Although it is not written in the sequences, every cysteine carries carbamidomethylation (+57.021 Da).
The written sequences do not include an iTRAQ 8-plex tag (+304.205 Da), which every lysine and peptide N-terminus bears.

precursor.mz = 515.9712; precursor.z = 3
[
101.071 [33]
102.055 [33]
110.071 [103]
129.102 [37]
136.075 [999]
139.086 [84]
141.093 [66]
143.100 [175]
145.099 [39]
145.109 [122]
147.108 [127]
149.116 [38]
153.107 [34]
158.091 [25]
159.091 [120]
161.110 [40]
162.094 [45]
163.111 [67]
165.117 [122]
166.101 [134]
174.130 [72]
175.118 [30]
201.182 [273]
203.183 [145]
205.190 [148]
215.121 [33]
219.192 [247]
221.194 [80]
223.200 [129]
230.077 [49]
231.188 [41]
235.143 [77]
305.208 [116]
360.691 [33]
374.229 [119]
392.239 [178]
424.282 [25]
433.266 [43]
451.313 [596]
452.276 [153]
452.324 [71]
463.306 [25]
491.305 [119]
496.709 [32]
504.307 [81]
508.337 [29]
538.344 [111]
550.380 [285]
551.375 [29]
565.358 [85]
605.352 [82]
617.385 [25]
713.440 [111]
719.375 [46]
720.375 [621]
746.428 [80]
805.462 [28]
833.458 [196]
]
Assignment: SVNDLYVK, very high, 99%
Monoisotopic mass: 1544.9024 Da
Mass error: -6.8 ppm
Explained intensity: 47%
Cleavages seen: 7 of 7
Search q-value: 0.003
From protein: Serpin D1 (serpinD1, A0A4D6D1P5)
Protein positions: 231-238
Protein's organism: Ctenopharyngodon idella
Ions assigned:
- imm. Y, 136.075
- cleaved tag, 305.208
- b1, 392.239
- y1, 451.313
- a2, 463.306
- b2, 491.305
- y2, 550.380
- b3, 605.352
- y3, 713.440
- b4, 720.375
- a5, 805.462
- b5, 833.458

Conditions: enzyme=trypsin. Acquisition instrument: Q Exactive.